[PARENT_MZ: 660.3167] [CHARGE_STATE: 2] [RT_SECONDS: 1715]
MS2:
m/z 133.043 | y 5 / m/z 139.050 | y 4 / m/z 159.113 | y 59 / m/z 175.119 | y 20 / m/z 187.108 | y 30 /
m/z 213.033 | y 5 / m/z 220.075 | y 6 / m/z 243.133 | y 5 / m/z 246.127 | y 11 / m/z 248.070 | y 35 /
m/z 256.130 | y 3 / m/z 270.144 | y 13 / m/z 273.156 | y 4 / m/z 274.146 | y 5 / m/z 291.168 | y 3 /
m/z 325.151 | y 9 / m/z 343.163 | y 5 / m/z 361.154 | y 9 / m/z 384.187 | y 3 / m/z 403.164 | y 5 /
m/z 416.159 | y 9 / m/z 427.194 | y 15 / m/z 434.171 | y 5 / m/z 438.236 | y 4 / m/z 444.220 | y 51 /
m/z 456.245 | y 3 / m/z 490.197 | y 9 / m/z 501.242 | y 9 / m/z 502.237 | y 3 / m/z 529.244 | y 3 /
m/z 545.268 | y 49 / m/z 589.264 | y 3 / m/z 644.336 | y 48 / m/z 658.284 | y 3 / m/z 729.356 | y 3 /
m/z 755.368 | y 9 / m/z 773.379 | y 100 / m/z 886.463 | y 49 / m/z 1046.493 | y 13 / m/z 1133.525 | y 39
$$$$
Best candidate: SVSC(+57.02)IEVTPGDR
Confidence: 0.99
Not ruled out: n/a
PTMs: carbamidomethylation on C4
Calculated monoisotopic mass: 1318.6187 Da
Precursor mass error: +0.1 ppm
Share of listed intensity explained: 87%
Bond coverage: 8 of 11
Observed mass: 1318.619 Da
Order not shown by the fragments: S1-V2, P9-D11
Peak identities:
- 175.119: y1
- 444.220: y4
- 545.268: y5
- 644.336: y6
- 773.379: y7
- 886.463: y8
- 1046.493: y9
- 1133.525: y10
- 187.108: b2
- 434.171: b4
- 427.194: y4-NH3
- 755.368: y7-H2O
- 256.130: b3-H2O
- 416.159: b4-H2O
- 529.244: b5-H2O
- 658.284: b6-H2O
- 159.113: a2
- 220.075: internal SC(+57.02)-CO
- 243.133: internal IE
- 248.070: internal SC(+57.02)
- 361.154: internal SC(+57.02)I
- 403.164: internal C(+57.02)IE
- 490.197: internal SC(+57.02)IE
- 502.237: internal C(+57.02)IEV
- 133.043: C(cam) immonium

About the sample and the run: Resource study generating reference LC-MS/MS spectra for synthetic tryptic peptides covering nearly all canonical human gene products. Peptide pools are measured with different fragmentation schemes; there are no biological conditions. Experimental condition: run type: standard. Fragmented using HCD. The sample consists of synthetic peptides.